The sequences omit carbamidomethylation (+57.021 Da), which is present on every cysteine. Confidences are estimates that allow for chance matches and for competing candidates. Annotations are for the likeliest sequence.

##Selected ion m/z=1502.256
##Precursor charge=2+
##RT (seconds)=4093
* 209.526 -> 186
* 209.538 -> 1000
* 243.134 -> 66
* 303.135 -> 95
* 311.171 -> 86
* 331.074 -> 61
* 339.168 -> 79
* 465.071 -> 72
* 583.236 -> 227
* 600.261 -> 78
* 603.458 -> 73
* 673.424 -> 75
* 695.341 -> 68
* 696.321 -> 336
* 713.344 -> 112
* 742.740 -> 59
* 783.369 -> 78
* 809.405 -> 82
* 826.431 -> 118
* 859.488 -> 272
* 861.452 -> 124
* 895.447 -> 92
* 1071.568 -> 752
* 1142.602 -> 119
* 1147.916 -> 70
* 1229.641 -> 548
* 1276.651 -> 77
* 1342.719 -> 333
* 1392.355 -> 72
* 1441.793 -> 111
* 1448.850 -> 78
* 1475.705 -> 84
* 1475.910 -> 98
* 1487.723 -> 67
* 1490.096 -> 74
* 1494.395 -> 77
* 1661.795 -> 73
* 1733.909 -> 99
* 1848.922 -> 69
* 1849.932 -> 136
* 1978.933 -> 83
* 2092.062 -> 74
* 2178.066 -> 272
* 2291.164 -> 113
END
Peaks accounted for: [(673.424, "y7+"), (859.488, "y9+ +GE"), (1071.568, "y11+ +PD"), (1142.602, "y12+ +A"), (1229.641, "y13+ +S"), (1342.719, "y14+ +I"), (1441.793, "y15+ +V"), (1733.909, "y17+ +YE"), (1848.922, "y18+ +D"), (2178.066, "y21+ +SLE"), (2291.164, "y22+ +L"), (600.261, "b5+"), (713.344, "b6+ +I"), (826.431, "b7+ +L"), (1661.795, "b14+"), (339.168, "b3-NH3+"), (583.236, "b5-NH3+"), (695.341, "b6-H2O+"), (696.321, "b6-NH3+"), (809.405, "b7-NH3+"), (895.447, "b8-H2O+"), (243.134, "internal-IE"), (1849.932, "y18+ M+1")]
Leading candidate: QNIEDILSLEDYEVISAPDGETGLALAK (prob. 90%)
PTMs: none
Source protein: histidine kinase (sll1555, P74288)
Position in protein: 15-42
Species: Synechocystis sp.
Order not shown by the fragments: Q1-D5, S8-E10, Y12-E13, P18-D19, G20-E21, T22-K28

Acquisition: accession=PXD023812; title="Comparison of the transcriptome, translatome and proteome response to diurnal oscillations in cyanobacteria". The specimen is from Synechocystis sp. PCC 6803 substr. GT-I. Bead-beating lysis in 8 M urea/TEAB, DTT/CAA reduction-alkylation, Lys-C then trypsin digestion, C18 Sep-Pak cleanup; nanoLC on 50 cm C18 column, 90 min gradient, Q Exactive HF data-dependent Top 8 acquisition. The sample: strain: PCC 6803 substrain GT-I; material: cells; medium: BG-11; setting: turbidostat photobioreactor, artificial day-night light regime, 7% CO2. For digestion, trypsin was used. How were the spectra acquired? On Q Exactive HF, using HCD.